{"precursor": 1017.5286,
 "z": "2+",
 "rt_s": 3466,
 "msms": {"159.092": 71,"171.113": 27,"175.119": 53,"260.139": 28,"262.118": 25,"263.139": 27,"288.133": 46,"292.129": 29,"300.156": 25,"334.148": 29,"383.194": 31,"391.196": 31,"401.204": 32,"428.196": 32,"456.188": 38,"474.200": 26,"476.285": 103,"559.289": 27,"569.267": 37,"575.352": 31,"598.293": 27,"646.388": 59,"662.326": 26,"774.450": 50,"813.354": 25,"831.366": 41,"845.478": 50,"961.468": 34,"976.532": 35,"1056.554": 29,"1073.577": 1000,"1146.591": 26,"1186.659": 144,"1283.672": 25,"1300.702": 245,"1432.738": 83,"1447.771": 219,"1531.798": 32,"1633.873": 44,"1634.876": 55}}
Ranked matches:
* IGETWFNLPMAQAVSTLR - 99%
Modifications: none
Molecular formula: C92H144N24O26S
Calculated mass: 2033.0404 Da
Mass error: +1.1 ppm
Share of listed intensity explained: 87%
Backbone bonds with an ion: 14 of 17
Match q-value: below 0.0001
Measured neutral mass: 2033.043 Da
Order taken from the database: I1-G2, S15-L17
Peak identities: {"159.092": "immonium W", "171.113": "b2", "175.119": "y1", "260.139": "internal-TW-CO", "262.118": "internal-FN", "288.133": "internal-TW", "300.156": "b3", "383.194": "b4-H2O", "401.204": "b4", "428.196": "internal-PMAQ", "474.200": "internal-GETW", "476.285": "y4", "569.267": "b5-H2O", "575.352": "y5", "646.388": "y6", "774.450": "y7", "831.366": "b7-NH3", "845.478": "y8", "961.468": "b8", "976.532": "y9", "1056.554": "y10-NH3", "1073.577": "y10", "1186.659": "y11", "1283.672": "y12-NH3", "1300.702": "y12", "1447.771": "y13", "1633.873": "y14", "1634.876": "y14 13C"}

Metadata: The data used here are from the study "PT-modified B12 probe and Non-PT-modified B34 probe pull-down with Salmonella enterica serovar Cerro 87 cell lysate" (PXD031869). The analysed material came from Salmonella enterica subsp. enterica serovar Cerro. Sample conditions: strain: Cerro 87; material: cell lysate pull-down; medium: LB; treatment: PT-modified DNA probe B12 pull-down. Peptides were produced with trypsin as the protease. MS instrument: Q Exactive.